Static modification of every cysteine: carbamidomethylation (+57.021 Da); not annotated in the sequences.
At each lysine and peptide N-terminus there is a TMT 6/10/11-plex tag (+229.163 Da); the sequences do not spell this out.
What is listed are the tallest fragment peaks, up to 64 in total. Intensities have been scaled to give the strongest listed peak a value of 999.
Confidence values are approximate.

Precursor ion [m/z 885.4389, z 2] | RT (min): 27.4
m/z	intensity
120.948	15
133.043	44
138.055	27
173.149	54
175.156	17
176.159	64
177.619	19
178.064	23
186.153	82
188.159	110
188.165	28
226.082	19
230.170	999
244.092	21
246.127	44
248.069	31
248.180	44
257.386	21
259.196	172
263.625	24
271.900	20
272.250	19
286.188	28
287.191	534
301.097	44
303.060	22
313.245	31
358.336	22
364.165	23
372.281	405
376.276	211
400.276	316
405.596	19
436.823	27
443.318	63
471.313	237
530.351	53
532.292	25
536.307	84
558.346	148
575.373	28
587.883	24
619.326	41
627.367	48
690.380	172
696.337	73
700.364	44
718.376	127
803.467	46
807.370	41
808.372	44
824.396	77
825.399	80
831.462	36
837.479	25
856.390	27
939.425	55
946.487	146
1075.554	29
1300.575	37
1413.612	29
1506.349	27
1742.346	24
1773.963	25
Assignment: GIASCIDQCCK
Confidence: 99%
Lower-ranked matches: none
Modified residues: only the fixed ones
Elemental formula: C66[13C]8H126N18[15N]2O23S3
Calculated mass: 1768.8676 Da
Error: -2.5 ppm
Source protein: Sorting nexin 7 (Snx7, F7EXP7)
Position in protein: 415-425
Species: Rattus norvegicus
Fragment assignments:
133.043 imm C(cam)
230.170 intact tag
244.092 int(DQ)
248.069 int(SC)
259.196 a1
287.191 b1
372.281 a2
376.276 y1
400.276 b2
443.318 a3
471.313 b3
530.351 a4
536.307 y2
558.346 b4
690.380 a5
696.337 y3
700.364 b5-H2O
718.376 b5
803.467 a6
807.370 y4-NH3
824.396 y4
825.399 y4 isotope
831.462 b6
939.425 y5
946.487 b7

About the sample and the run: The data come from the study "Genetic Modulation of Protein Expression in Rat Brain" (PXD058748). organism=Rattus norvegicus. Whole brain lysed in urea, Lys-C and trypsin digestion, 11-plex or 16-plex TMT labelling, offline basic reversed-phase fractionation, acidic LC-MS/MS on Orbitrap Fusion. Digestion protease: trypsin. The measurements used Orbitrap Fusion as the mass spectrometer and HCD for fragmentation.